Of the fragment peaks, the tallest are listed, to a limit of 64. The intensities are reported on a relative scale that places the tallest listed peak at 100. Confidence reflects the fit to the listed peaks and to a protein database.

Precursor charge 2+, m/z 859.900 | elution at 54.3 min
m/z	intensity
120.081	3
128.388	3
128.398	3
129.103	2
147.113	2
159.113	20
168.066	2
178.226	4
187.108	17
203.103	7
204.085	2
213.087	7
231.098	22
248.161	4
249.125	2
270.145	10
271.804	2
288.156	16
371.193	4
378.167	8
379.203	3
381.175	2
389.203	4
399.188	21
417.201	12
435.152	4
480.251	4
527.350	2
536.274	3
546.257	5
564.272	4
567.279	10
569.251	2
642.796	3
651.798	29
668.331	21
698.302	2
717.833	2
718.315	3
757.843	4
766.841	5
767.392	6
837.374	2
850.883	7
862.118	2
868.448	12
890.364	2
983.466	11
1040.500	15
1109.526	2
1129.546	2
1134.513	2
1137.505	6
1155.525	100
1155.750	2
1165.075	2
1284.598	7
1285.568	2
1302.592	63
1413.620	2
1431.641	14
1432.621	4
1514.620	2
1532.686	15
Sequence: SVTEFN(+0.98)GDTVTSTMTK - almost certain
Chemical formula: C71H115N17O30S
Theoretical neutral mass: 1717.7716 Da
Backbone bonds with an ion: 14 of 15
Measured neutral mass: 1717.785 Da
Order not fixed by the main ion series: S1-V2
Annotation: 120.081 -> immonium F | 129.103 -> y1-H2O | 147.113 -> y1 | 159.113 -> a2 | 187.108 -> b2 | 203.103 -> int. TE-CO | 213.087 -> int. TE-H2O | 231.098 -> int. TE | 248.161 -> y2 | 270.145 -> b3-H2O | 288.156 -> b3 | 378.167 -> int. TEF | 379.203 -> y3 | 389.203 -> a4 | 399.188 -> b4-H2O | 417.201 -> b4 | 435.152 -> int. FN(+0.98)GD | 480.251 -> y4 | 536.274 -> a5 | 546.257 -> b5-H2O | 564.272 -> b5 | 567.279 -> y5 | 642.796 -> y12-H2O++ | 651.798 -> y12++ | 668.331 -> y6 | 718.315 -> b7-H2O | 757.843 -> y14-H2O++ | 766.841 -> y14++ | 767.392 -> y7 | 850.883 -> precursor-H2O++ | 868.448 -> y8 | 983.466 -> y9 | 1040.500 -> y10 | 1134.513 -> b11-H2O | 1137.505 -> y11-H2O | 1155.525 -> y11 | 1284.598 -> y12-H2O | 1285.568 -> y12-NH3 | 1302.592 -> y12 | 1413.620 -> y13-H2O | 1431.641 -> y13 | 1532.686 -> y14

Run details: Protease used: trypsin. Run on Orbitrap Fusion Lumos, fragmented with HCD.